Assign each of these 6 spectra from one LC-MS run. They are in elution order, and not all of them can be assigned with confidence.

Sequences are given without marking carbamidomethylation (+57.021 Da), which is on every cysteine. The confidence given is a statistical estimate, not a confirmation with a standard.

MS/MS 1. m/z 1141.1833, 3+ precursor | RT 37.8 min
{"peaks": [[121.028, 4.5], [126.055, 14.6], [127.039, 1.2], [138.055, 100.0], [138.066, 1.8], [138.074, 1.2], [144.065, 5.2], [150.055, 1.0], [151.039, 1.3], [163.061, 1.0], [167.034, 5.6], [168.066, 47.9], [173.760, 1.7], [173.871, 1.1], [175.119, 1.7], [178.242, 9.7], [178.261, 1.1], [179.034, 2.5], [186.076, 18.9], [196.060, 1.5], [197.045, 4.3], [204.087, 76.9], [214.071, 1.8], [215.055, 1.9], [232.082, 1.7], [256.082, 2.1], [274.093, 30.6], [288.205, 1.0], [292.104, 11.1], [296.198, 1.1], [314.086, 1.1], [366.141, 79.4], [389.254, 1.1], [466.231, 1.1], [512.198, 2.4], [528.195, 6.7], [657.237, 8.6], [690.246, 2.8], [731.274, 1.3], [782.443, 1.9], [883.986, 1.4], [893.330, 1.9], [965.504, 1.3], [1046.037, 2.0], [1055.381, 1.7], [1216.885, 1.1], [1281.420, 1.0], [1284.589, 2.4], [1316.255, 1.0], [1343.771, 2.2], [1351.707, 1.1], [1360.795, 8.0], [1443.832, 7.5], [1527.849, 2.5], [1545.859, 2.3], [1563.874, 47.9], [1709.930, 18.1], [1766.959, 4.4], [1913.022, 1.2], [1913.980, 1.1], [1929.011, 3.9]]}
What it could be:
#1 VITVQVAN[Glycan:HexNAc4Hex5Fuc1NeuAc1]FTLR via the M+1 peak: fairly high
Modified residues: an N-glycan of composition HexNAc4Hex5Fuc1NeuAc1 on N8; Order not shown by the fragments: V1-F9
What each peak is: 175.12 y1, 288.21 y2, 389.25 y3, 296.20 b3-H2O, 138.06 HexNAc fragment oxonium, 144.07 HexNAc fragment oxonium, 168.07 HexNAc-2H2O oxonium, 186.08 HexNAc-H2O oxonium, 204.09 HexNAc oxonium, 274.09 NeuAc-H2O oxonium, 292.10 NeuAc oxonium, 366.14 HexHexNAc oxonium, 512.20 HexHexNAcFuc oxonium, 528.20 Hex2HexNAc oxonium, 657.24 HexHexNAcNeuAc oxonium, 782.44 Y1(2+), 883.99 Y2(2+), 1046.04 Y4(2+), 1360.80 Y0, 1563.87 Y1, 1709.93 Y1+Fuc, 1766.96 Y2, 1913.02 Y2+Fuc, 1929.01 Y3

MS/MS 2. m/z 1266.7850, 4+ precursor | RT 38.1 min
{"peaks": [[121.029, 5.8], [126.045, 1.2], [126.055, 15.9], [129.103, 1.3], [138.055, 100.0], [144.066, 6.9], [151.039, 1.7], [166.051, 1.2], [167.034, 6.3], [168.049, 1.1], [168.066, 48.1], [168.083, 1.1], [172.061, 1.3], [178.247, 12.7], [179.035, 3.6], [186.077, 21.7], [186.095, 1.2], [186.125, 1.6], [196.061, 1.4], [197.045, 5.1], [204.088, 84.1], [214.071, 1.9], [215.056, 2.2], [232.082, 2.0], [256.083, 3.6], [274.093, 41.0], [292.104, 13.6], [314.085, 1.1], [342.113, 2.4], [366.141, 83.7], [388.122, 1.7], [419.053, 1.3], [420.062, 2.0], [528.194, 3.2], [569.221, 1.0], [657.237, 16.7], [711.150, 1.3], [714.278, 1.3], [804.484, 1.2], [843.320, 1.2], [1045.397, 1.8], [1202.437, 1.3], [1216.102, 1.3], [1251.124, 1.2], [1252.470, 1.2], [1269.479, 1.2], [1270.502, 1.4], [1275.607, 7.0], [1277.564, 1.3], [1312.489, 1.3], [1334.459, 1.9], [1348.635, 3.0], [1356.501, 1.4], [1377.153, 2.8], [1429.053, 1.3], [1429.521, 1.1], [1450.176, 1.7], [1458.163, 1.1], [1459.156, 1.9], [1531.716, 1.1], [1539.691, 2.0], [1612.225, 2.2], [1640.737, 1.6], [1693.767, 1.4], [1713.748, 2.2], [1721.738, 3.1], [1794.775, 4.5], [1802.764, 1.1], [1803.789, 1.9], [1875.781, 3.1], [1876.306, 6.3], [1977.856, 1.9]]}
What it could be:
#1 LAGKPTHVN[Glycan:HexNAc5Hex6Fuc1NeuAc2]VSVVMAEVDGTCY via the M+1 peak: fairly high
Modified residues: an N-glycan of composition HexNAc5Hex6Fuc1NeuAc2 on N9; Order not shown by the fragments: L1-V13, M14-A15, V17-T20, C21-Y22
What each peak is: 342.11 y2, 714.28 y6, 843.32 y7, 1045.40 y9, 138.06 HexNAc fragment oxonium, 144.07 HexNAc fragment oxonium, 168.07 HexNAc-2H2O oxonium, 186.08 HexNAc-H2O oxonium, 204.09 HexNAc oxonium, 274.09 NeuAc-H2O oxonium, 292.10 NeuAc oxonium, 366.14 HexHexNAc oxonium, 528.19 Hex2HexNAc oxonium, 657.24 HexHexNAcNeuAc oxonium, 1275.61 Y1(2+), 1348.64 Y1+Fuc(2+), 1377.15 Y2(2+), 1450.18 Y2+Fuc(2+), 186.13 int GK

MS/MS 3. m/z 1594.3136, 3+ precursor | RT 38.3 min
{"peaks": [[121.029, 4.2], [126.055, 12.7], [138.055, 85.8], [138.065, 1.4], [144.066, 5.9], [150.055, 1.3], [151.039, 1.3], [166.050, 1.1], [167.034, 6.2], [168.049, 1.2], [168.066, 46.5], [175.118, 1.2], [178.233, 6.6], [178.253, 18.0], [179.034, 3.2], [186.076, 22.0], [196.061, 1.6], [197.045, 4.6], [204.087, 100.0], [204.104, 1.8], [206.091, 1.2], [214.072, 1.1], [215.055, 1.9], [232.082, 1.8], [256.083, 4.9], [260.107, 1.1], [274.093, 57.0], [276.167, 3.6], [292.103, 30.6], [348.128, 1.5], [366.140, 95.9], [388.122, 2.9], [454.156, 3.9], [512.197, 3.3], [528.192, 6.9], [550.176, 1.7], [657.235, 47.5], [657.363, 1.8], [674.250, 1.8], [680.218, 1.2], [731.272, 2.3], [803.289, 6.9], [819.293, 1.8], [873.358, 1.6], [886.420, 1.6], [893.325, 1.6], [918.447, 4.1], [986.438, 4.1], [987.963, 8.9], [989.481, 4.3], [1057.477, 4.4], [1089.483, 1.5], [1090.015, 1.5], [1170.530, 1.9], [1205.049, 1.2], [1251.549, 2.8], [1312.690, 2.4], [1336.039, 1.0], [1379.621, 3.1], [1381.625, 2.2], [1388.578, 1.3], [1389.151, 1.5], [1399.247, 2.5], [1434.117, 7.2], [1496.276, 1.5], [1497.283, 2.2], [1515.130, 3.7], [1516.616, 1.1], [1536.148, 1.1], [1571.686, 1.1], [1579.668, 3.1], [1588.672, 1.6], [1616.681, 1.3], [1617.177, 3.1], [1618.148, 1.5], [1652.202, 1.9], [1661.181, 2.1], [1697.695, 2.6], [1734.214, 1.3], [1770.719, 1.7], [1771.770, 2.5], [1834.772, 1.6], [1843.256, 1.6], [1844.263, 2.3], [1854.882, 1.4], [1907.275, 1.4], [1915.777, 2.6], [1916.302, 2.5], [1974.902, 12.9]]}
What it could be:
#1 VCQDCPLLAPLN[Glycan:HexNAc5Hex6Fuc1NeuAc3]DTR via the M+2 peak: fairly high
Modified residues: an N-glycan of composition HexNAc5Hex6Fuc1NeuAc3 on N12; Order not shown by the fragments: V1-C2, Q3-L7, P10-D13
What each peak is: 175.12 y1, 276.17 y2, 260.11 b2, 873.36 b7, 986.44 b8, 1057.48 b9, 138.06 HexNAc fragment oxonium, 144.07 HexNAc fragment oxonium, 168.07 HexNAc-2H2O oxonium, 186.08 HexNAc-H2O oxonium, 204.09 HexNAc oxonium, 274.09 NeuAc-H2O oxonium, 292.10 NeuAc oxonium, 366.14 HexHexNAc oxonium, 512.20 HexHexNAcFuc oxonium, 528.19 Hex2HexNAc oxonium, 657.24 HexHexNAcNeuAc oxonium, 886.42 Y0(2+), 987.96 Y1(2+), 1170.53 Y3(2+), 1251.55 Y4(2+), 1974.90 Y1

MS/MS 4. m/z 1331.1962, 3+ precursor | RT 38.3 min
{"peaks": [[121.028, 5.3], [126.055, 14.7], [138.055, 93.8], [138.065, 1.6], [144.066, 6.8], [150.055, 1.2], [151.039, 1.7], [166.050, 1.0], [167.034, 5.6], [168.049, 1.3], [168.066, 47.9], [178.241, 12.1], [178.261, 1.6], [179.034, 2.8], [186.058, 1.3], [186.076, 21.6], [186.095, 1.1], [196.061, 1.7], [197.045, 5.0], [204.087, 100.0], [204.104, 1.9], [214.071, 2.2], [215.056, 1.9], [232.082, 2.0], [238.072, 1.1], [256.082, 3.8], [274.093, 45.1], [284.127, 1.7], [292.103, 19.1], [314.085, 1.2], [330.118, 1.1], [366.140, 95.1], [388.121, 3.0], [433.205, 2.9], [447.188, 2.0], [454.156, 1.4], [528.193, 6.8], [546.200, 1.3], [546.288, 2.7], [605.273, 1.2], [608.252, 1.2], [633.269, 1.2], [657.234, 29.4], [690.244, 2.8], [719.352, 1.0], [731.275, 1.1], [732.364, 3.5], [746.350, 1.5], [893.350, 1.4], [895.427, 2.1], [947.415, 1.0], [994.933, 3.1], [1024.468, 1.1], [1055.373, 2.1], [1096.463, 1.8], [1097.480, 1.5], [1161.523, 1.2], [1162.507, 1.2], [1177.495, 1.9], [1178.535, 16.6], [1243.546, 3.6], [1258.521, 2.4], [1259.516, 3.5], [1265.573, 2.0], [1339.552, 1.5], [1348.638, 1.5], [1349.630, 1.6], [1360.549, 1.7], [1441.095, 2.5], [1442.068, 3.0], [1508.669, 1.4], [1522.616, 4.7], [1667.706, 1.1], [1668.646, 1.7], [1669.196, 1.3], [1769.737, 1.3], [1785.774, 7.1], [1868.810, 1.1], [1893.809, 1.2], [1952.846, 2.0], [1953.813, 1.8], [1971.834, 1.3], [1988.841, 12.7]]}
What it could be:
#1 N[Glycan:HexNAc4Hex5NeuAc2]YCGLPGEYWLGNDK via the M+1 peak: fairly high
Modified residues: an N-glycan of composition HexNAc4Hex5NeuAc2 on N1; Order not shown by the fragments: N1-Y2, G4-L5, P6-G7, G12-K15
What each peak is: 433.21 y4, 546.29 y5, 732.36 y6, 895.43 y7, 1024.47 y8, 1178.54 y10, 1348.64 y12, 1508.67 y13, 608.25 b5, 1161.52 y10-NH3, 138.06 HexNAc fragment oxonium, 144.07 HexNAc fragment oxonium, 168.07 HexNAc-2H2O oxonium, 186.08 HexNAc-H2O oxonium, 204.09 HexNAc oxonium, 274.09 NeuAc-H2O oxonium, 292.10 NeuAc oxonium, 366.14 HexHexNAc oxonium, 528.19 Hex2HexNAc oxonium, 657.23 HexHexNAcNeuAc oxonium, 994.93 Y1(2+), 1096.46 Y2(2+), 1177.50 Y3(2+), 1258.52 Y4(2+), 1339.55 Y5(2+), 1785.77 Y0, 1988.84 Y1, 447.19 int PGEY, 746.35 int PGEYWL, 1349.63 y12+i

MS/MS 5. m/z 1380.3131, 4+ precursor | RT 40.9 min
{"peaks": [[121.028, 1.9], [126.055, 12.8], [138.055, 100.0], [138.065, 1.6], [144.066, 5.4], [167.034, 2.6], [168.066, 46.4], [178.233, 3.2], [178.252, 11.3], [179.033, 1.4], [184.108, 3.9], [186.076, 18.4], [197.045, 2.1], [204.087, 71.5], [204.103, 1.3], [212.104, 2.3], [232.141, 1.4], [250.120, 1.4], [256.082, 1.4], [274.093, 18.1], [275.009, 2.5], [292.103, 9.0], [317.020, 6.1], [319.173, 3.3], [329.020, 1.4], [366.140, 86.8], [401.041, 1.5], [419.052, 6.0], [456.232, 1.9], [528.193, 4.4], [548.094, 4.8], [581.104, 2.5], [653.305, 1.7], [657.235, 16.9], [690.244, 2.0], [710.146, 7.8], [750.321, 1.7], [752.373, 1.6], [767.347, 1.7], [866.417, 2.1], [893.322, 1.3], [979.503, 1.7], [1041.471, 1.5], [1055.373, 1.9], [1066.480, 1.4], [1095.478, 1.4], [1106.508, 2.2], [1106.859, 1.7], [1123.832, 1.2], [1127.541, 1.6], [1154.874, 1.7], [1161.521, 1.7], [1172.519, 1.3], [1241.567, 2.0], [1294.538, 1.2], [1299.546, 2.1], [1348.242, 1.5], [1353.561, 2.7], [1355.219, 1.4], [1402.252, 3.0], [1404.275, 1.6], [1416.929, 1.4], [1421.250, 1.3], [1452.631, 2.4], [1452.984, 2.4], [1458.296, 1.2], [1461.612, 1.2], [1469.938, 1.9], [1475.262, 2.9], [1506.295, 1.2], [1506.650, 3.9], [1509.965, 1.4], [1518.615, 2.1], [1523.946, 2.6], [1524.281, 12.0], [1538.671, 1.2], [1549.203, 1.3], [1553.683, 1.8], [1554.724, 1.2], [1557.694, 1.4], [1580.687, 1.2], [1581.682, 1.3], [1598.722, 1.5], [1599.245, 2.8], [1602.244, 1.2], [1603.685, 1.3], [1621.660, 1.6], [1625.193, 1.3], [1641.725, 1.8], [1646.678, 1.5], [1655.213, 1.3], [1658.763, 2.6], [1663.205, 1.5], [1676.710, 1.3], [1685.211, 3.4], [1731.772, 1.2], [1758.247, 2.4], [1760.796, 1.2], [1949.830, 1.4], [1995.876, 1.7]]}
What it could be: no peptide assigned

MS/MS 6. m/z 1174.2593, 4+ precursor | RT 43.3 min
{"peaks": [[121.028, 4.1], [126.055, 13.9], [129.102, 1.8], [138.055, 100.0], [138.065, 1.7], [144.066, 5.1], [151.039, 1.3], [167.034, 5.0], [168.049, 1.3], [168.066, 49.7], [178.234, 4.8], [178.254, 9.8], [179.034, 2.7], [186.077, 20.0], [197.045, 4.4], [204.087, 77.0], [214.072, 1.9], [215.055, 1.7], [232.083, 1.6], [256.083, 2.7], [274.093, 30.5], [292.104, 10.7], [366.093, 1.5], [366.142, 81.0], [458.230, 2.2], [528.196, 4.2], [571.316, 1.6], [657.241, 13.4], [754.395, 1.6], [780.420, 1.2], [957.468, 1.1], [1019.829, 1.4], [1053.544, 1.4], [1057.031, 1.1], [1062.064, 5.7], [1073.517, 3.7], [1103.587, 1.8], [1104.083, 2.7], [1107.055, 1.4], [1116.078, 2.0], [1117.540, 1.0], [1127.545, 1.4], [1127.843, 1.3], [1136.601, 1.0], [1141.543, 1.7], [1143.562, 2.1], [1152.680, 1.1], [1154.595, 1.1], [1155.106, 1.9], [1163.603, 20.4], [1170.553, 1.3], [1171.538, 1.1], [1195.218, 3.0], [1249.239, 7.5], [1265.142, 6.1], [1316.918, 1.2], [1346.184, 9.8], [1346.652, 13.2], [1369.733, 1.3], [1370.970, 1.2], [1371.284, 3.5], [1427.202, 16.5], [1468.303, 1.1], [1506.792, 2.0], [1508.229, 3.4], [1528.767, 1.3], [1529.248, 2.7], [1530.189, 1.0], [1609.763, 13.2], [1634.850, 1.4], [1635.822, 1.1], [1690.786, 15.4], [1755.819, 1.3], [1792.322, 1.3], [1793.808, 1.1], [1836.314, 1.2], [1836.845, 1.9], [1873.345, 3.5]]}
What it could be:
#1 VDKDLQSLEDILHQVEN[Glycan:HexNAc5Hex6NeuAc2]K via the M+1 peak: fairly high
Modified residues: an N-glycan of composition HexNAc5Hex6NeuAc2 on N17; Order not shown by the fragments: V1-D4, Q6-D10, V15-K18
What each peak is: 754.40 y6, 458.23 b4, 571.32 b5, 1143.56 b10, 1369.73 b12, 1506.79 b13, 1634.85 b14, 129.10 y1-H2O, 138.06 HexNAc fragment oxonium, 144.07 HexNAc fragment oxonium, 168.07 HexNAc-2H2O oxonium, 186.08 HexNAc-H2O oxonium, 204.09 HexNAc oxonium, 274.09 NeuAc-H2O oxonium, 292.10 NeuAc oxonium, 366.14 HexHexNAc oxonium, 528.20 Hex2HexNAc oxonium, 657.24 HexHexNAcNeuAc oxonium, 1062.06 Y0(2+), 1163.60 Y1(2+), 1265.14 Y2(2+), 1346.18 Y3(2+), 1427.20 Y4(2+), 1508.23 Y5(2+)

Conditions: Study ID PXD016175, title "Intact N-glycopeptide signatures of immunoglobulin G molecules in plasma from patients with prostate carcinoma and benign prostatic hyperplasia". In terms of species, the sample is from Homo sapiens. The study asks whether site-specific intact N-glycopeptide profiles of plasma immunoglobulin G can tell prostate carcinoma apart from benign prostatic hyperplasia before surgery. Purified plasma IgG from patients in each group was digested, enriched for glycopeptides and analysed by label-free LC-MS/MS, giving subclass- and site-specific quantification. The sample: material: blood plasma, purified IgG; clinical group: benign prostatic hyperplasia; extract: HILIC N-glycopeptide enrichment. Digest: trypsin. MS instrument: Orbitrap Fusion Lumos | fragmentation: HCD.